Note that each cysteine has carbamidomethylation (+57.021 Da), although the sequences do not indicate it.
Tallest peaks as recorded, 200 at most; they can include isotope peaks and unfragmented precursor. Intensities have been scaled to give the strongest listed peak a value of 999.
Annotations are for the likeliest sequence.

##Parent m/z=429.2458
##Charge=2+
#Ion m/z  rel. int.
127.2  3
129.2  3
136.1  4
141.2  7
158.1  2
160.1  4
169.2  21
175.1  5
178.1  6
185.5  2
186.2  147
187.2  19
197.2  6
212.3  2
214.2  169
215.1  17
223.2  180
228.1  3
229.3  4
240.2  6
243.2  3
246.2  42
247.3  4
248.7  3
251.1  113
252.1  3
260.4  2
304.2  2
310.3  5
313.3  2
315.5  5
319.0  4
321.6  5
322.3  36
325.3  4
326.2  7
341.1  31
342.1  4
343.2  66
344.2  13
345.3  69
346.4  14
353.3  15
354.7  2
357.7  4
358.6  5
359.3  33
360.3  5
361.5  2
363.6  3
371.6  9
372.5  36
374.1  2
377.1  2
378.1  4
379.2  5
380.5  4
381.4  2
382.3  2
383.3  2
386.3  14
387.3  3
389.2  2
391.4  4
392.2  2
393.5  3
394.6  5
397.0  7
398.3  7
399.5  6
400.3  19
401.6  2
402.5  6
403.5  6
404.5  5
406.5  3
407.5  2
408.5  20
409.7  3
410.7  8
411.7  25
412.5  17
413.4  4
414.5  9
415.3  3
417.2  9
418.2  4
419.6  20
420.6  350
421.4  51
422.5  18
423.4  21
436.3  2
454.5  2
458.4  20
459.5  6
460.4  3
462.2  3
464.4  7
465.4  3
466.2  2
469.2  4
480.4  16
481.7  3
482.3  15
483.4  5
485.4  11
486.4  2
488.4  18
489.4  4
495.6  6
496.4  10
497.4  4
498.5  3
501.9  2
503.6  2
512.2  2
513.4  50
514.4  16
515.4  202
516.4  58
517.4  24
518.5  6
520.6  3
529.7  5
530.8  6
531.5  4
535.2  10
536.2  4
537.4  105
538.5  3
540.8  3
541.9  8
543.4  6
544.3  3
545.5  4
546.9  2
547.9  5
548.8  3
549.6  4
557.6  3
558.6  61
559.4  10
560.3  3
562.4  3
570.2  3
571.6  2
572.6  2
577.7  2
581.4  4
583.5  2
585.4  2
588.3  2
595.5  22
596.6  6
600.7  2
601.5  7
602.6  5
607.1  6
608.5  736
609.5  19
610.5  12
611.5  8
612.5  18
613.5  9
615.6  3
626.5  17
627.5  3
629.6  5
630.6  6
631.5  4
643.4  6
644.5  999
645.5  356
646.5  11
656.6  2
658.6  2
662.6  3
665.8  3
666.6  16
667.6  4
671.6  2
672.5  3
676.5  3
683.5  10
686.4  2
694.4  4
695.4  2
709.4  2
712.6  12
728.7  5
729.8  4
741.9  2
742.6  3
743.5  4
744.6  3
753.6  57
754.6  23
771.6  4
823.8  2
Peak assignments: 186.2: a2 | 214.2: b2 | 246.2: y2 | 343.2: b3 | 345.3: y3 | 372.5: y7^2 | 420.6: precursor-H2O^2 | 513.4: b5 | 514.4: b5 M+1 | 515.4: y5 | 516.4: y5 M+1 | 595.5: b6-NH3 | 596.6: b6-NH3 M+1 | 644.5: y6 | 645.5: y6 M+1
First choice: NVEGIVAR (99%)
Molecular formula: C36H64N12O12; Cleavages seen: 5 of 7; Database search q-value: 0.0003; Measured neutral mass: 856.477 Da; Order not fixed by the main ion series: G4-I5, A7-R8

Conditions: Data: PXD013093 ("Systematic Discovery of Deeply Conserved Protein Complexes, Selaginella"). Taxon: Selaginella moellendorffii. The sample: run type: fraction series; material: green tissue; extract: native protein extract, size exclusion chromatography; fraction: SEC fraction 30. Digestion enzyme: trypsin. Spectra were acquired on Orbitrap Fusion Lumos. Fragment m/z values are accurate only to about 0.5.